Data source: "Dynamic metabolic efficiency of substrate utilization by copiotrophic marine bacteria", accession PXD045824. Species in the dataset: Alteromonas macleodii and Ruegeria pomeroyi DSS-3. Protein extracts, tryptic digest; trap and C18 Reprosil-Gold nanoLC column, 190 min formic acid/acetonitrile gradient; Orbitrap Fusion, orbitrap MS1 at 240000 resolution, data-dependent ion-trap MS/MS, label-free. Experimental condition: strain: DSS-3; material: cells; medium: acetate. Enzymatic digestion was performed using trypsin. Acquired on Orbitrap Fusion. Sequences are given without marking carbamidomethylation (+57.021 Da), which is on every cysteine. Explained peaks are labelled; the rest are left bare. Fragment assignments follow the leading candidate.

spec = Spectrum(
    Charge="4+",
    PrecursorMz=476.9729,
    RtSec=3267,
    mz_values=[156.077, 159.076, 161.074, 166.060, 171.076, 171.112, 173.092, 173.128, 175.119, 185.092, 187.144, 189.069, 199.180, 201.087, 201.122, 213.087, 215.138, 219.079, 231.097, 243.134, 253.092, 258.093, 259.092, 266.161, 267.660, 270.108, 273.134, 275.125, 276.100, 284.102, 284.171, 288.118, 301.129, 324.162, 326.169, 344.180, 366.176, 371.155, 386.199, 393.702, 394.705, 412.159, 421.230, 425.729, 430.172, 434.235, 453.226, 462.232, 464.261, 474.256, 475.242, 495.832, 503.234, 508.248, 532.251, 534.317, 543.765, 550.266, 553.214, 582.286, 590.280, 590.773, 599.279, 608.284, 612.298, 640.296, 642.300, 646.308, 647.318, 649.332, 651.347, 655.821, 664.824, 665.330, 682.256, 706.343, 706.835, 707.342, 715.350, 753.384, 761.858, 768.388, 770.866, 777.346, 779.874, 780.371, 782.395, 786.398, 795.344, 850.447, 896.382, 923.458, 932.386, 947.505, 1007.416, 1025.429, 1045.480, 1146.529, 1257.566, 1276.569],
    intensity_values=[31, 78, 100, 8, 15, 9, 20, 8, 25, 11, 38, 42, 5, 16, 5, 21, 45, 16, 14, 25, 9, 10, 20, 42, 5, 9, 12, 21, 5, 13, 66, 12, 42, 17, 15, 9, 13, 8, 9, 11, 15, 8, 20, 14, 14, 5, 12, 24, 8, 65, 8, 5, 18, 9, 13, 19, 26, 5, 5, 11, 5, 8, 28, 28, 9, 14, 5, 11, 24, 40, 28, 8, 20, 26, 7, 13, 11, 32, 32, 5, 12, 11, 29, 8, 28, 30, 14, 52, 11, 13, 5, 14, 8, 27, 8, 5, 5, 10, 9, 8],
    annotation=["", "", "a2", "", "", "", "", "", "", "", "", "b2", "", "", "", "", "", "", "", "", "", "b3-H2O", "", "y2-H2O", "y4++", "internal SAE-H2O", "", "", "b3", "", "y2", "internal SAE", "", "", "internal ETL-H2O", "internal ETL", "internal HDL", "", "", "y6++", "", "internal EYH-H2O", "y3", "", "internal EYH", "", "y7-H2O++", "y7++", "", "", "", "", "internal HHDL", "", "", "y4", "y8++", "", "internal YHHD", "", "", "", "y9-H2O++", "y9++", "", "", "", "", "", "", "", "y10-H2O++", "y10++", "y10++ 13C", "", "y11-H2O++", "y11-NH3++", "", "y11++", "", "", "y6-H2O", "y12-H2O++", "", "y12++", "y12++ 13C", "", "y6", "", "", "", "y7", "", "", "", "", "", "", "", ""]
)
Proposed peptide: GMSAETLEYHHDLHHK (confidence 99%)
Formula: C82H121N25O26S
Monoisotopic mass: 1903.8635 Da
Precursor mass error: -0.5 ppm
Bonds covered: 12 of 15
Source protein: Superoxide dismutase (sodB, Q5LQZ2)
Protein positions: 19-34
Organism: Ruegeria pomeroyi
Observed mass: 1903.862 Da
Stretches of unproven order: G1-M2, H11-D12, H15-K16